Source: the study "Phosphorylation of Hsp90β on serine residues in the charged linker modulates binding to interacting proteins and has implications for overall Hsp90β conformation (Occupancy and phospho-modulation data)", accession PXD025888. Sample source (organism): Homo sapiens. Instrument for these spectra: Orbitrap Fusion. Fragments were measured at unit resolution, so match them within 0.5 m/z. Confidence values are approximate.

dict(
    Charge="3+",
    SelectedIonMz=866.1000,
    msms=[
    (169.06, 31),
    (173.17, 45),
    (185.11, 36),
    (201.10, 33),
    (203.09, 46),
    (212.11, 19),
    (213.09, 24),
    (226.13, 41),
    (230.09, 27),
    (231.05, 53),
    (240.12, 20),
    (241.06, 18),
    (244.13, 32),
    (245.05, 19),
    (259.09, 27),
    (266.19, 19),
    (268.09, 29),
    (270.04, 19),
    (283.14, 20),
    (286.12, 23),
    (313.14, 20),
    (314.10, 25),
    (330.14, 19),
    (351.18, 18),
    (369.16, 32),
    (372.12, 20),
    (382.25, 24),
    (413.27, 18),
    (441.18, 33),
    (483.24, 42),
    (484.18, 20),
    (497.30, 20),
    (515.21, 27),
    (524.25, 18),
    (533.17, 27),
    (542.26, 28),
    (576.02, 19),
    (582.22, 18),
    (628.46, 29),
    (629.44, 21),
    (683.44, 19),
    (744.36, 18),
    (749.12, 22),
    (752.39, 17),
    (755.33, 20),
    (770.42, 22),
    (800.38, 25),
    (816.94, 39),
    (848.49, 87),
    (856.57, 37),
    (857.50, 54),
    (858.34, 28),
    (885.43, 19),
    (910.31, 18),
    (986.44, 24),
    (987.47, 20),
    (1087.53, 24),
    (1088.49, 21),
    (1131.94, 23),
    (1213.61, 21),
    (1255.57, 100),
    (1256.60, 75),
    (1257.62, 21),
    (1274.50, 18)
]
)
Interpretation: DSTQTPAVTPQSQPATTDSTVTVQK[+8.0142]
Conf.: 99%
Mods: a heavy SILAC label on K25 | Formula: C101[13C]6H178N28[15N]2O44 | Theoretical neutral mass: 2595.2755 Da | Error: +1.0 ppm | Intensity explained: 45% | Bonds covered: 15 of 24 | Protein match: Carnitine O-palmitoyltransferase 2, mitochondrial (CPT2, P23786) | Organism: Homo sapiens
Annotation:
y2 283.14
y3 382.25
y4 483.24
y5 582.22
y6 683.44
y7 770.42
y8 885.43
y9 986.44
y10 1087.53
y12 1255.57
y12^2 628.46
y16^2 848.49
b2 203.09
b5 533.17
b8 800.38
b12 1213.61
b15^2 755.33
b17^2 856.57
y2-17 266.19
y7-18 752.39
b2-18 185.11
b3-18 286.12
b5-18 515.21
y10+i 1088.49
y12+i 1256.60